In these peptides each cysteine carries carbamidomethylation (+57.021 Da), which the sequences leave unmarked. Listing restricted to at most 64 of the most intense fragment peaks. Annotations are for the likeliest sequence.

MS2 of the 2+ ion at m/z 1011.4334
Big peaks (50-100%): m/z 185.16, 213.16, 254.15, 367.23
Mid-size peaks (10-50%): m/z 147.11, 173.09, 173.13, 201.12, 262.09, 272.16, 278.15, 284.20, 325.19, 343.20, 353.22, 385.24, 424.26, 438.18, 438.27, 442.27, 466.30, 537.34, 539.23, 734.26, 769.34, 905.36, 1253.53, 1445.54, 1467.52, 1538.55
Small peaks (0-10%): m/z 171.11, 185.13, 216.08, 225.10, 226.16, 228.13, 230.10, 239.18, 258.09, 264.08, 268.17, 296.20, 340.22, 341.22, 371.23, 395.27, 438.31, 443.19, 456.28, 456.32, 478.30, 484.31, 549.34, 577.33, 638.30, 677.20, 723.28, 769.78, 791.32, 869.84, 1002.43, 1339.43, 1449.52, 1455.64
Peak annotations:
147.11,y1
278.15,y2
438.18,y3
539.23,y4
638.30,y5
769.34,y6
1467.52,y12
734.26,y12^2
1538.55,y13
769.78,y13^2
869.84,y15^2
905.36,y16^2
213.16,b2
284.20,b3
385.24,b4
484.31,b5
1253.53,b12
367.23,b4-H2O
466.30,b5-H2O
537.34,b6-H2O
185.16,a2
456.32,a5
1002.43,p-H2O^2
171.11,internal VA
173.09,internal AT
173.13,internal TV-CO
201.12,internal TV
230.10,internal PC-CO
254.15,internal VAT-H2O
258.09,internal PC
262.09,internal TC
268.17,internal VAP
272.16,internal VAT
343.20,internal ATVA
371.23,internal VATV
Best match: IVATVAPCCSGDMVTCMK with a sodium ion in place of a proton (+21.982 Da); the site is not settled - probable

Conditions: The sample was digested using trypsin. MS/MS on Q Exactive, fragmentation by HCD.